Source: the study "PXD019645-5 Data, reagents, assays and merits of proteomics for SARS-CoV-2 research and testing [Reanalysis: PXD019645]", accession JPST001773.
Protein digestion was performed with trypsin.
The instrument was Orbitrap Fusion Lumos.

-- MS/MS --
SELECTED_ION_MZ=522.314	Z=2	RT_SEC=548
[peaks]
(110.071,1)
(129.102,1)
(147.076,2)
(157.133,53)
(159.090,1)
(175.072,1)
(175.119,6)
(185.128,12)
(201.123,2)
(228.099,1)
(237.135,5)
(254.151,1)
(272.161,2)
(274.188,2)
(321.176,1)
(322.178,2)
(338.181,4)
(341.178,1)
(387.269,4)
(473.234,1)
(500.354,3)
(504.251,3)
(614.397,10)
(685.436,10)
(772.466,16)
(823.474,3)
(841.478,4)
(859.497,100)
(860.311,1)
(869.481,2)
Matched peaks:
ion	m/z
y1	175.12
y2	274.19
y3	387.27
y4	500.35
y5	614.40
y6	685.44
y7	772.47
y8	859.50
b2	185.13
b3	272.16
b3-H2O	254.15
b4-H2O	341.18
a2	157.13
int(SS-CO)	147.08
int(SS)	175.07
int(IS)	201.12
Putative IDs:
  AISSANLLVR, 0.99
PTMs: none; Elemental formula: C45H82N14O14; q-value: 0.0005